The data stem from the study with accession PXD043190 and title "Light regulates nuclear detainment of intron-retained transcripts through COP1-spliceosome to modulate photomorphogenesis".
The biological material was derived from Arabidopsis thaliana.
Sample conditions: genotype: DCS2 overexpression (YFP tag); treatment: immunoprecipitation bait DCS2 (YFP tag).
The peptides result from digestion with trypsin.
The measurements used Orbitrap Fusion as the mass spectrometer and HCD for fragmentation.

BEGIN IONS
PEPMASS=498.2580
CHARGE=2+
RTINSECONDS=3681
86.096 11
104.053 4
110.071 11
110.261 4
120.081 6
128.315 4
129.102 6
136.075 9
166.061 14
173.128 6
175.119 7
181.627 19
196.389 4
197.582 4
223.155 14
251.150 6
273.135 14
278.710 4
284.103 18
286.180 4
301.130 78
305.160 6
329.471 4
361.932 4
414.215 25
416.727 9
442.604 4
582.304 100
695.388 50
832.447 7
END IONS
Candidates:
1. YHIPYFR (probable, 95%)
Modified residues: none | Chemical formula: C50H66N12O10 | Calculated monoisotopic mass: 994.5025 Da | Error: -1.0 ppm | Cleavages seen: 4 of 6 | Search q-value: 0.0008 | Precursor neutral mass: 994.501 Da | Peptide ends: one end was not made by the enzyme
Explained peaks: imm L/I = 86.096, imm H = 110.071, imm F = 120.081, imm Y = 136.075, y1+ = 175.119, HI-CO internal = 223.155, HI internal = 251.150, a2+ = 273.135, b2+ = 301.130, y2-NH3+ = 305.160, b3+ = 414.215, y6++ = 416.727, y4+ = 582.304, y5+ = 695.388, y6+ = 832.447